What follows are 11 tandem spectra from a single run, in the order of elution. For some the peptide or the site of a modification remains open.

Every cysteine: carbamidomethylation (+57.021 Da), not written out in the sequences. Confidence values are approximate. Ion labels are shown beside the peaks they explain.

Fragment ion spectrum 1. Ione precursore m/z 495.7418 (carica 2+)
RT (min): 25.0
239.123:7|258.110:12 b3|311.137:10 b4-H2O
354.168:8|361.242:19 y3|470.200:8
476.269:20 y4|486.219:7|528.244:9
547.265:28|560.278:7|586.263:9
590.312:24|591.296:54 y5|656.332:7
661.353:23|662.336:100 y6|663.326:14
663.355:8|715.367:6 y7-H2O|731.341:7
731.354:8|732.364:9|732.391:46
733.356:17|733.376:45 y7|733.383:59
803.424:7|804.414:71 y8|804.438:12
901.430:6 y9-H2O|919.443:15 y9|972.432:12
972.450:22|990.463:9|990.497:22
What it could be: {"ADAAAN[Deamidated]DTLK": "confident, 98%"}
Bonds covered: 7 of 9; Neutral mass: 989.469 Da

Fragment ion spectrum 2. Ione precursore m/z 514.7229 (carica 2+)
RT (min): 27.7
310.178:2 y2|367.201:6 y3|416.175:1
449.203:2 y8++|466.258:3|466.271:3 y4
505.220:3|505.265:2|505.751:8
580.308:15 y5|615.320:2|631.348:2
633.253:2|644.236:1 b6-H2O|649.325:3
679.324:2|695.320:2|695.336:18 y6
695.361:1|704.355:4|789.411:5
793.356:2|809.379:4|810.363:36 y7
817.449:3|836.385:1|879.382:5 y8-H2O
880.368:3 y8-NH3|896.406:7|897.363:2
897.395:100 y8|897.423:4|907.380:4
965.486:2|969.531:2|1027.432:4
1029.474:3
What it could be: {"MSDN[Deamidated]NVGYK": "confident, 98%"}
Bonds covered: 7 of 8; Neutral mass: 1027.431 Da

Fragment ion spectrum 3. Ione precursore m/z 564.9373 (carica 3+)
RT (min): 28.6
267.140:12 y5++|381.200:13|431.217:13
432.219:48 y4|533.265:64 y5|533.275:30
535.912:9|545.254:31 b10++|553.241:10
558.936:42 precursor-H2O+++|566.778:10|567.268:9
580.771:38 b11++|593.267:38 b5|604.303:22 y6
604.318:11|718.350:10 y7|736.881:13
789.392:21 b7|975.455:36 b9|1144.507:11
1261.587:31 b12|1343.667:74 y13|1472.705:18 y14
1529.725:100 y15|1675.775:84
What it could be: {"YGESRPVADNATAEGR": "confident, 99%"}
Bonds covered: 9 of 15; Neutral mass: 1691.790 Da; Cleavage: one end was not made by the enzyme

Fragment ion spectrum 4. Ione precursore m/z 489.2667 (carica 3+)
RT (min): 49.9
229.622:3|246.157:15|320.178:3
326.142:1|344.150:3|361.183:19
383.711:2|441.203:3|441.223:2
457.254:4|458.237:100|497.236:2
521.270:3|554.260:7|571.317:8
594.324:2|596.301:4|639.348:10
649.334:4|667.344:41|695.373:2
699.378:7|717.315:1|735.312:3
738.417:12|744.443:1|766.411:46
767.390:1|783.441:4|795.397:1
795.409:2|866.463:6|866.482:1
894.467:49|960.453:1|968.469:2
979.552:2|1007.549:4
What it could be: unknown
Neutral mass: 1464.778 Da

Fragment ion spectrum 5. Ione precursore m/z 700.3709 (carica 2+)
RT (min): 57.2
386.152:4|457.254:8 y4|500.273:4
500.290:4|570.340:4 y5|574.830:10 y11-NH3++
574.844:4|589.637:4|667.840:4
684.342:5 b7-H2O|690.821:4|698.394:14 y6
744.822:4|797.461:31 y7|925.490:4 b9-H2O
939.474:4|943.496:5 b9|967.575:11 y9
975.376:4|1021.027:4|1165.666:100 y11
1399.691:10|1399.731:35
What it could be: {"SM[Oxidation]PTGLVQIPNAR": "confident, 99%"}
Bonds covered: 6 of 12; Neutral mass: 1398.727 Da; Cleavage: one end was not made by the enzyme

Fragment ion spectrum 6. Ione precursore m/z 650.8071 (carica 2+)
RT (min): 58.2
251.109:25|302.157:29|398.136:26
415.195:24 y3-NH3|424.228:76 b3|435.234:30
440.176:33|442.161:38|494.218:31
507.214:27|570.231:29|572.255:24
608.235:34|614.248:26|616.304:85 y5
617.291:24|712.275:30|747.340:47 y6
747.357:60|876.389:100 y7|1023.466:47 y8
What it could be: {"IYFEMSPEQR via the M+1 peak": "probable, 90%"}
Bonds covered: 4 of 9; Neutral mass: 1299.600 Da (M+1 peak)

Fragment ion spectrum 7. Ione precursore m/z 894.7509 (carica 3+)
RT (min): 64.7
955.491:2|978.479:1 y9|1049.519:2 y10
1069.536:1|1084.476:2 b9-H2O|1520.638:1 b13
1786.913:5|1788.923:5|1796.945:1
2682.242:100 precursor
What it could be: {"RNDDNTWTVTMADLAN[Deamidated]GDKETSVK": "possible, 50%"}
Neutral mass: 2681.231 Da

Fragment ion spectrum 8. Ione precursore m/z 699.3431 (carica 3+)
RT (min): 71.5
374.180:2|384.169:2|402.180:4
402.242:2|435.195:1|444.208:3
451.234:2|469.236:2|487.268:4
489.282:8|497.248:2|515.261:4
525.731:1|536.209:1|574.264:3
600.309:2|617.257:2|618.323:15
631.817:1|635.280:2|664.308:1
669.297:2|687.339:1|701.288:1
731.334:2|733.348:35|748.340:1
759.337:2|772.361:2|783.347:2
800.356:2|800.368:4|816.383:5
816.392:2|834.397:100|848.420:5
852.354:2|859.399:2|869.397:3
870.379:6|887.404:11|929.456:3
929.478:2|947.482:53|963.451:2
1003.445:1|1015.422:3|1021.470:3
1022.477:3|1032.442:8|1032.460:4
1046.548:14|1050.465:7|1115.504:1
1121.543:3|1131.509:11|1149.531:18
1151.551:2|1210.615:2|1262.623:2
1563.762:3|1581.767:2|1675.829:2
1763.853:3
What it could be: unknown
Neutral mass: 2095.007 Da

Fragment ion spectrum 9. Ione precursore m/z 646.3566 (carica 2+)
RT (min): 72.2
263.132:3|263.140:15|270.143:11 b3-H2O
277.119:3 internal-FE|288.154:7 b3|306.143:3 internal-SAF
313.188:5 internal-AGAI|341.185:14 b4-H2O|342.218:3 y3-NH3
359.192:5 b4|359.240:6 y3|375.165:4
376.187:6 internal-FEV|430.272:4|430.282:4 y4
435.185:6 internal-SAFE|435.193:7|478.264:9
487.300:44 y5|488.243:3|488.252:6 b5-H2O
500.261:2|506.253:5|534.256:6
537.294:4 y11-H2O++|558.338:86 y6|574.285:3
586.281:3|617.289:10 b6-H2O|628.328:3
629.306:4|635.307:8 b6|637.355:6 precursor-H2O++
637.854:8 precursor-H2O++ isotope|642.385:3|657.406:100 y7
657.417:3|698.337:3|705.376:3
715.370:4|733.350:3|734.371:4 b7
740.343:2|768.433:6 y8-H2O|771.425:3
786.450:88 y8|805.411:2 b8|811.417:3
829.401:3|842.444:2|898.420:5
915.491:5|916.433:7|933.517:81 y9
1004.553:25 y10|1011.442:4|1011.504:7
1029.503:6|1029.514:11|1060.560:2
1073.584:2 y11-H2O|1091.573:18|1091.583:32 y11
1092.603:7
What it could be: {"SLSAFEVAGAIAR": "confident, 99%"}
Bonds covered: 9 of 12; Neutral mass: 1290.699 Da; Cleavage: one end was not made by the enzyme

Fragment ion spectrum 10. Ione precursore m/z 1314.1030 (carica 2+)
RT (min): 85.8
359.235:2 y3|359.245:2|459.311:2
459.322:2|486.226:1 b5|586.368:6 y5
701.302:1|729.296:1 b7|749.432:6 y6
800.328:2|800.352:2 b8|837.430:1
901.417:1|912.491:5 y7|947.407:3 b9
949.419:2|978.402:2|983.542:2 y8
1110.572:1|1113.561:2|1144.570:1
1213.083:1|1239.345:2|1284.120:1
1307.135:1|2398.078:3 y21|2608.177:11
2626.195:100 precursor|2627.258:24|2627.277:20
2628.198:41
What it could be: {"DLGAEENAFTTDDYTAYYQVLAR via the M+1 peak": "probable, 90%"}
Bonds covered: 10 of 22; Neutral mass: 2626.191 Da (M+1 peak)

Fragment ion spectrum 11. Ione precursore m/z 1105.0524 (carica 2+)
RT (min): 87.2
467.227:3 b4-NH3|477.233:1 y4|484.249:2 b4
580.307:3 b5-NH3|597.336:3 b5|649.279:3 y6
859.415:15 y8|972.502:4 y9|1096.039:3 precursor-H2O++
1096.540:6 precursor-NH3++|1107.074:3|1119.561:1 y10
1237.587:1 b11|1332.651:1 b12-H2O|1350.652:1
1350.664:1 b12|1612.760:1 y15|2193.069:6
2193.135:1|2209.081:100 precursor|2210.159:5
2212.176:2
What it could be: {"QQNLLGSYDAFLPIGDN[Deamidated]NTK": "possible, 45%", "QQNLLGSYDAFLPIGDNN[Deamidated]TK": "possible, 45%"}
Neutral mass: 2208.090 Da

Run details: Septimatrevirus and Pbunavirus phages were isolated and characterized for host range against carbapenem-resistant Pseudomonas aeruginosa, cytotoxicity and cocktail stability. Proteomics was used to characterize a purified phage preparation (virion proteins); a single run is deposited. Digested with trypsin. Analysis was carried out on timsTOF HT.